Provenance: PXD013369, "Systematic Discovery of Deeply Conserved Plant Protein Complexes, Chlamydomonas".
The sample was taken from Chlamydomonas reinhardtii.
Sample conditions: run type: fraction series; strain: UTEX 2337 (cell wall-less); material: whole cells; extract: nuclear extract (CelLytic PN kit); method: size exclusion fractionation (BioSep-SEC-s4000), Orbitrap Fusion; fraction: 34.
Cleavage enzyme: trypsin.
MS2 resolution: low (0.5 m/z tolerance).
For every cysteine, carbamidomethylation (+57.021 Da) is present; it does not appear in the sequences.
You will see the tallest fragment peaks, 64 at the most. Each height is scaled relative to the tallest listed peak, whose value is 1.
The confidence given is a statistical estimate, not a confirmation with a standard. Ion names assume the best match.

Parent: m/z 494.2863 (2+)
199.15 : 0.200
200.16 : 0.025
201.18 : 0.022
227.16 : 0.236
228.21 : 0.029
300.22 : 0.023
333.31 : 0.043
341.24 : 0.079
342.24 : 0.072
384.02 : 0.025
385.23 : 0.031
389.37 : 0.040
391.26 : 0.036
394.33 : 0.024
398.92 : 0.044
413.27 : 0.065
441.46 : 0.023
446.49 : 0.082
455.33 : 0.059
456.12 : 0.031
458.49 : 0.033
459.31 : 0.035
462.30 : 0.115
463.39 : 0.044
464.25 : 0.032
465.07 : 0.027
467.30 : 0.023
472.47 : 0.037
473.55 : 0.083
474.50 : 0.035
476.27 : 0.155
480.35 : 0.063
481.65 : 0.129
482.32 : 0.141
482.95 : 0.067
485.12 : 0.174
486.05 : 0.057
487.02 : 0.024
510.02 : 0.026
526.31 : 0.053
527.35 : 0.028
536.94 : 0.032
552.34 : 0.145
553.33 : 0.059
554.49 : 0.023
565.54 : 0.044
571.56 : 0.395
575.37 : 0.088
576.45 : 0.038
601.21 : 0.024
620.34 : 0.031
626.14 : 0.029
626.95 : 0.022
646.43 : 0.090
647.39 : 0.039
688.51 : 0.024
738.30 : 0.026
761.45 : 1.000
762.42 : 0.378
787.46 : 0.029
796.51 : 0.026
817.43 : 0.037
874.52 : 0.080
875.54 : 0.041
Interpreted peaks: y7 761.45, y7 iso1 762.42, b2 227.16, a2 199.15, p-H2O(2+) 485.12, y4 462.30, y6 646.43, y5 575.37, y8 874.52, b3 342.24, b4 413.27, b5 526.31, y4 iso1 463.39, y8 iso1 875.54, y6 iso1 647.39, y5 iso1 576.45, a4 385.23
Candidate: ILDAISIDK (99%)
Elemental formula: C44H78N10O15; Monoisotopic mass: 986.5648 Da; Precursor mass error: -6.8 ppm; Protein: Uncharacterized protein (CHLRE_03g182450v5, A8JH65); Location: 152-160